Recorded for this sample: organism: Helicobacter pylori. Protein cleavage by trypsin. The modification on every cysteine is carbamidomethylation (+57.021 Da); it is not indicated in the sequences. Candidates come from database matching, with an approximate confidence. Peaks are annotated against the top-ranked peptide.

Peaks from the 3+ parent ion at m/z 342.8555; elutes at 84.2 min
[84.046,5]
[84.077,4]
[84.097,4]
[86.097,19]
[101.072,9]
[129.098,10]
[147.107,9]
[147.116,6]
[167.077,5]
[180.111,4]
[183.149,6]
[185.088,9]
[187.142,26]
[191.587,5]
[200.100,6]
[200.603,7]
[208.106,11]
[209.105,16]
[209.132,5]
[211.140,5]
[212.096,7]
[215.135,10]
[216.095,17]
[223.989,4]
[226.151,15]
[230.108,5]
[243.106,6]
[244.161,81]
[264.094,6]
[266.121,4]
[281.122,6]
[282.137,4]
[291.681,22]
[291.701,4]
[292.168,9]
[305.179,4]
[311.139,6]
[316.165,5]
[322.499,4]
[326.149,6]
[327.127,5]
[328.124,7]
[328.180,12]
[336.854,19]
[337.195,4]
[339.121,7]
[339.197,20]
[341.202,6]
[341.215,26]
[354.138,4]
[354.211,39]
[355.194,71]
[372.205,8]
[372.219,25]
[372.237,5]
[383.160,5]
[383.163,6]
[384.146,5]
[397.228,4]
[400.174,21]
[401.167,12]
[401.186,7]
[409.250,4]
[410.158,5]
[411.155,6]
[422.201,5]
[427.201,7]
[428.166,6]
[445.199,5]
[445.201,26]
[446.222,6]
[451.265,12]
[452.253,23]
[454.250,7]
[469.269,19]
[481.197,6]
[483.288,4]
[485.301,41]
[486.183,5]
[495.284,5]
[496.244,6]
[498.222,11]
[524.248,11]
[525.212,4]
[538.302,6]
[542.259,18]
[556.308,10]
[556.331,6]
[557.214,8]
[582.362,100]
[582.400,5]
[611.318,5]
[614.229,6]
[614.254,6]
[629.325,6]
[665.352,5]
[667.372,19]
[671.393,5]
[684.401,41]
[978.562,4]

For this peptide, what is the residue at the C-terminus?
Lysine, i.e. K.

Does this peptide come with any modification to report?
Modifications to report: none.

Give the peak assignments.
86.097	imm. L/I
183.149	PI-28 internal
211.140	PI internal
216.095	b2
226.151	y2-18
243.106	NQ internal
244.161	y2
291.681	y5(2+)
316.165	a3
326.149	b3-18
327.127	b3-17
336.854	precursor-18(3+)
339.197	PIQ internal
354.211	y3-18
355.194	y3-17
372.219	y3
397.228	y7-18(2+)
427.201	b4-18
428.166	b4-17
445.201	b4
454.250	y8-18(2+)
485.301	y4
524.248	b5-18
542.259	b5
582.362	y5

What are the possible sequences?
TNQTPIQPK
Reliability: 99%
Competing matches: none

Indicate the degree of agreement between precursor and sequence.
theoretical_mz=342.8575; error=-5.7 ppm.

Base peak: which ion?
The signal at m/z 582.362 corresponds to y5, namely the last 5 residues (PIQPK), charge 1+.

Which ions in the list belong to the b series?
b2, b4 and b5.

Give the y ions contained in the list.
y2, y3, y4 and y5.